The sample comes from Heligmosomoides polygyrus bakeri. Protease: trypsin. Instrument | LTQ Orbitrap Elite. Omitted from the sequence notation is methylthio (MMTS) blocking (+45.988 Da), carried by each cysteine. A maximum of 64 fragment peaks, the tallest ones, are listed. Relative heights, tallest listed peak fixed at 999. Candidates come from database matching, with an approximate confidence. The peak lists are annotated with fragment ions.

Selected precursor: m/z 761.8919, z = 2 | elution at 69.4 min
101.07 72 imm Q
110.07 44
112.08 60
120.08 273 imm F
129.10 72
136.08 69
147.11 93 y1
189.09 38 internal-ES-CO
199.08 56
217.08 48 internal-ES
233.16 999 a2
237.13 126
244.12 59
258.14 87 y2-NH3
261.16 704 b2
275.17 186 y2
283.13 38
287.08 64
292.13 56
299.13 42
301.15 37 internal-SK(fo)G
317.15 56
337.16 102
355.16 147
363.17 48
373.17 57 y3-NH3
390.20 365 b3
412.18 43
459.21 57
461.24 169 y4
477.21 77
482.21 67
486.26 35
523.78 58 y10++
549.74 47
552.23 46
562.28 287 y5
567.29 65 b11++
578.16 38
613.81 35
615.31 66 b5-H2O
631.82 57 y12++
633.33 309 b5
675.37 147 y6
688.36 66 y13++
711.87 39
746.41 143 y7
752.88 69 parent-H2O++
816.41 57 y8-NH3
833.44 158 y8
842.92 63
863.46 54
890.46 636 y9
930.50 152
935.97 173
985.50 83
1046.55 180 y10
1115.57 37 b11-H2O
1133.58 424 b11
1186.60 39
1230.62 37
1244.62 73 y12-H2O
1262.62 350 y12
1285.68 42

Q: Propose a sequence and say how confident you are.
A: FLESK(fo)GSALTADQK
Confidence: highly likely

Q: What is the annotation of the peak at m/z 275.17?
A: Ion: y2. m/z: 275.17. Corresponds to the last 2 residues (QK), charge 1+.

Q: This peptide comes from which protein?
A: GLOBIN domain-containing protein (HPBE_LOCUS26522, A0A183GV03), residues 137 to 150; the same sequence is also encoded elsewhere (other genes: 2).